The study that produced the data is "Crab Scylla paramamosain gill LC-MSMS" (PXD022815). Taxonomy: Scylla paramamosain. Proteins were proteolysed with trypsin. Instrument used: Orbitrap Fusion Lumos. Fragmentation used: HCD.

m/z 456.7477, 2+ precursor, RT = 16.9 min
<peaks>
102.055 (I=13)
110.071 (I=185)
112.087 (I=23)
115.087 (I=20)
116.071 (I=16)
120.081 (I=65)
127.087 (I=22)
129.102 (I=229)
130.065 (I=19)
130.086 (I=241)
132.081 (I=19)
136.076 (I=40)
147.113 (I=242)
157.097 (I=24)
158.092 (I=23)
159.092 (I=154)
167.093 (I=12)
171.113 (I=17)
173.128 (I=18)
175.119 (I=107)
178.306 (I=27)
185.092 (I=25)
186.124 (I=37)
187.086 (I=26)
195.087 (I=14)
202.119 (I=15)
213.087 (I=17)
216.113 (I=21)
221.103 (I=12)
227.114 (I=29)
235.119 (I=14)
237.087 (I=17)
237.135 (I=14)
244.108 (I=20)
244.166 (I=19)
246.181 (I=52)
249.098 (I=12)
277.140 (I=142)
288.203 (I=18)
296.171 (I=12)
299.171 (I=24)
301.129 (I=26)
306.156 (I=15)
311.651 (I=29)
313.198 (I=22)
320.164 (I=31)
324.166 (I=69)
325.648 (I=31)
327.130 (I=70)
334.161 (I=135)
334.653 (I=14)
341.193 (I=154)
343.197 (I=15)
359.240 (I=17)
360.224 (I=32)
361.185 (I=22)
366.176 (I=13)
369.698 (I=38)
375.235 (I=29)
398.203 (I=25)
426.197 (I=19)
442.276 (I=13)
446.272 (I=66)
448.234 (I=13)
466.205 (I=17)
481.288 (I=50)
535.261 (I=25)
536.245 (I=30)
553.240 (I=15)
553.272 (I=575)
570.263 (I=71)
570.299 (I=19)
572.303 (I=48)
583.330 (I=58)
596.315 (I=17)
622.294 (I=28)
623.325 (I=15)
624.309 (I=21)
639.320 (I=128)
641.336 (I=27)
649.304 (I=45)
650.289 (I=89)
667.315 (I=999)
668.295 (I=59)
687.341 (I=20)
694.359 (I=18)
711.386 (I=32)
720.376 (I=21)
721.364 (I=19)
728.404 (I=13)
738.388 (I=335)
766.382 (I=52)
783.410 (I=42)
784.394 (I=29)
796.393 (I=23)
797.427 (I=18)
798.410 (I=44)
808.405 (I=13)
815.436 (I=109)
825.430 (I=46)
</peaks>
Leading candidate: PSRPDNVK (confident, 99%)
Error: -1.8 ppm
Explained intensity: 66%
Bonds covered: 6 of 7
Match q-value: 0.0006
Measured neutral mass: 911.481 Da
Order not shown by the fragments: P4-D5
Fragment ions: 112.087 immonium R-NH3 | 129.102 y1-H2O | 130.086 y1-NH3 | 147.113 y1 | 157.097 a2 | 185.092 b2 | 213.087 PD internal | 246.181 y2 | 277.140 b5^2+ | 313.198 a3 | 324.166 b3-NH3 | 325.648 b6-NH3^2+ | 327.130 PDN internal | 334.161 b6^2+ | 341.193 b3 | 343.197 y3-NH3 | 360.224 y3 | 426.197 PDNV internal | 448.234 parent-NH3^2+ | 535.261 b5-H2O | 536.245 b5-NH3 | 553.272 b5 | 572.303 y5 | 639.320 a6 | 649.304 b6-H2O | 650.289 b6-NH3 | 667.315 b6 | 728.404 y6 | 738.388 a7 | 766.382 b7 | 797.427 y7-H2O | 798.410 y7-NH3 | 815.436 y7